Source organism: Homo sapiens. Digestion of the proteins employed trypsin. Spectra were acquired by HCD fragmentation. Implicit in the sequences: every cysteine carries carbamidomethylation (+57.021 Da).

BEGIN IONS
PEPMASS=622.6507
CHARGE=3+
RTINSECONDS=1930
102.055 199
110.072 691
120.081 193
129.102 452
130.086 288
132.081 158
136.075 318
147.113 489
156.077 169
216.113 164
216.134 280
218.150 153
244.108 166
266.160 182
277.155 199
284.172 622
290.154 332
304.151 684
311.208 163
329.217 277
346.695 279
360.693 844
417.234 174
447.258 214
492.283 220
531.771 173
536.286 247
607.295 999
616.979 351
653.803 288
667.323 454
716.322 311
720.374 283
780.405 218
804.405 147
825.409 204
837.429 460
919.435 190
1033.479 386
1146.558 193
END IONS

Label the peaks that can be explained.
- 607.295: b5
- 360.693: b6++
- 110.072: immonium H
- 304.151: b5++
- 147.113: y1
- 129.102: y1-H2O
- 1033.479: y9
- 616.979: precursor-NH3+++
- 653.803: b11++
- 130.086: y1-NH3
- 720.374: b6
- 447.258: y4
- 102.055: immonium E
- 1146.558: y10
- 919.435: y8
- 417.234: b7++
- 531.771: b9++
- 218.150: y2
- 804.405: y7

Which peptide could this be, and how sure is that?
1. PRESHLLNDEDLTQAK, probability 99%

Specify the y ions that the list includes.
y1, y2, y4, y7, y8, y9 and y10.

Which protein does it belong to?
Myosin phosphatase Rho-interacting protein (MPRIP, Q6WCQ1), residues 28 to 43.